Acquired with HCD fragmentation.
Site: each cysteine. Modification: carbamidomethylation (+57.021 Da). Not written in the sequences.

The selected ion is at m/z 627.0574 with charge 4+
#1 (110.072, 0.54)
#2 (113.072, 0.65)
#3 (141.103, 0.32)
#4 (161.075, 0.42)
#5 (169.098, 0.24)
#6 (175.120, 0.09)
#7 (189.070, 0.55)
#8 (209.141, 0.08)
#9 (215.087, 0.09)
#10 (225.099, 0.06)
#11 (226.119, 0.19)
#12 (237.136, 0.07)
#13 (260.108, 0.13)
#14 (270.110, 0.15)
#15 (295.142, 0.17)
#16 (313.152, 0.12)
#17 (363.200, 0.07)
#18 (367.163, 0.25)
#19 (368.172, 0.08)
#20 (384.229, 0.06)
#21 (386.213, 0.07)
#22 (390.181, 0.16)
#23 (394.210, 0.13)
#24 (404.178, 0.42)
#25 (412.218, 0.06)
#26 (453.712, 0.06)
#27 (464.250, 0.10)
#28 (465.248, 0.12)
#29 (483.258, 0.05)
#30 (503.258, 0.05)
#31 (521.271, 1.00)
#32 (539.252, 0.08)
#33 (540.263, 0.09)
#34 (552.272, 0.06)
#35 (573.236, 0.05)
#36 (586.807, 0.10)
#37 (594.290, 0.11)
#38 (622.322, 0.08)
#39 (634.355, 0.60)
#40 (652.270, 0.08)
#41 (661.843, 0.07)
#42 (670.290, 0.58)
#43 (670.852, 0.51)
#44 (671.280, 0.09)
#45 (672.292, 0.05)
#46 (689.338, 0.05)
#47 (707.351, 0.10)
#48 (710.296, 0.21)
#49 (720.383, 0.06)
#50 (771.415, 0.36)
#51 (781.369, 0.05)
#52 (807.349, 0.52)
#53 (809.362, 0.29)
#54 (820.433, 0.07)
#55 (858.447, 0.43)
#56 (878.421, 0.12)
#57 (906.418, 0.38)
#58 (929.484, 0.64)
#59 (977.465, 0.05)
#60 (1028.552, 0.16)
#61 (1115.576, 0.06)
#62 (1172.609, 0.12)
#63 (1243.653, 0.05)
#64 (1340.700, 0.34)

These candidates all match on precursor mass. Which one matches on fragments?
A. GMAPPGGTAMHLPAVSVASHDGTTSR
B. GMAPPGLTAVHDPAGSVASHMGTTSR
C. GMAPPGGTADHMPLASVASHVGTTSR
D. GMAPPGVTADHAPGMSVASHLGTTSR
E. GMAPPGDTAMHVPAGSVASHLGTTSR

Choose E, GMAPPGDTAMHVPAGSVASHLGTTSR.

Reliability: 99%
Explained peaks: [(110.072, "immonium H"), (141.103, "internal-AP-CO"), (161.075, "a2"), (169.098, "internal-AP"), (175.120, "y1"), (189.070, "b2"), (209.141, "internal-HV-CO"), (225.099, "internal-SH"), (226.119, "internal-PAG"), (237.136, "internal-HV"), (260.108, "b3"), (270.110, "internal-PGD"), (313.152, "internal-PAGS"), (363.200, "y3"), (367.163, "internal-PPGD"), (386.213, "y7++"), (412.218, "internal-PAGSV"), (464.250, "y4"), (465.248, "y9++"), (483.258, "internal-PAGSVA"), (503.258, "y5-H2O"), (521.271, "y5"), (539.252, "internal-PPGDTA"), (573.236, "internal-PGDTAM"), (586.807, "y12++"), (622.322, "y13++"), (634.355, "y6"), (661.843, "y14-H2O++"), (670.852, "y14++"), (720.383, "y15++"), (771.415, "y7"), (858.447, "y8"), (929.484, "y9"), (1028.552, "y10"), (1115.576, "y11"), (1172.609, "y12"), (1243.653, "y13"), (1340.700, "y14")]